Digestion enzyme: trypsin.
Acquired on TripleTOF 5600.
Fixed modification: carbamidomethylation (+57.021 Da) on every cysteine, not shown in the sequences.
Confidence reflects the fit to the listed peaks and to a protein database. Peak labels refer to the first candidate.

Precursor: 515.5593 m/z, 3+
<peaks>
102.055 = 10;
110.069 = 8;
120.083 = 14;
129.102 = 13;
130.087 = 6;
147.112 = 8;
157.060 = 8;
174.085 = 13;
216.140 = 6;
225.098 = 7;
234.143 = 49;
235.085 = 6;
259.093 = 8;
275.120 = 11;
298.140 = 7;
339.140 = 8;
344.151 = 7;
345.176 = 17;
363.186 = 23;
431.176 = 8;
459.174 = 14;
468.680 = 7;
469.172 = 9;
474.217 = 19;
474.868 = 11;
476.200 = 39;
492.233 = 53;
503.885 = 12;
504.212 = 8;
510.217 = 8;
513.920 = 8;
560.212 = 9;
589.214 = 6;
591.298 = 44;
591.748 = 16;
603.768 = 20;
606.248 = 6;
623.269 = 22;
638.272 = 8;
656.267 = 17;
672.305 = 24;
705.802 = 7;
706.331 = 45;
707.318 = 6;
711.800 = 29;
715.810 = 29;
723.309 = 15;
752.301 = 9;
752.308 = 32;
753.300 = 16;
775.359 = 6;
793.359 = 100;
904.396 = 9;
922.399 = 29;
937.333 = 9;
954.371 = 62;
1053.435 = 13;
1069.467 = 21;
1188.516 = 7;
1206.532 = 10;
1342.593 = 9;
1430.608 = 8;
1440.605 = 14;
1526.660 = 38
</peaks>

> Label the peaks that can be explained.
{"147.112": "y1 +K", "234.143": "y2 +S", "363.186": "y3 +E", "492.233": "y4 +E", "591.298": "y5 +V", "706.331": "y6 +D", "793.359": "y7 +S", "922.399": "y8 +E", "1069.467": "y9 +F", "1206.532": "y10 +H", "603.768": "y10 2+", "672.305": "y11 2+ +H", "1430.608": "y12 +S", "715.810": "y12 2+", "339.140": "b3 +NSH", "476.200": "b4 +H", "623.269": "b5 +F", "752.308": "b6 +E", "954.371": "b8 +SD", "1053.435": "b9 +V", "591.748": "b10 2+ +E", "656.267": "b11 2+ +E", "129.102": "y1-H2O", "130.087": "y1-NH3", "345.176": "y3-H2O", "474.217": "y4-H2O", "775.359": "y7-H2O", "904.396": "y8-H2O", "1188.516": "y10-H2O", "459.174": "b4-NH3", "606.248": "b5-NH3", "937.333": "b8-NH3", "468.680": "b8-H2O 2+", "469.172": "b8-NH3 2+", "174.085": "a2", "225.098": "SH internal", "259.093": "EE internal", "431.176": "ESDV internal", "102.055": "imm. E", "110.069": "imm. H", "120.083": "imm. F"}

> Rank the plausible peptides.
NSHHFESDVEESK (confidence 0.99)

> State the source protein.
folate gamma-glutamyl hydrolase (GGH, A0A8D1S6A7), residues 317 to 329; it is shared, with other genes numbering 1.

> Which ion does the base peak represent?
The signal at m/z 793.359 is annotated y7: the last 7 residues (SDVEESK), charge 1+.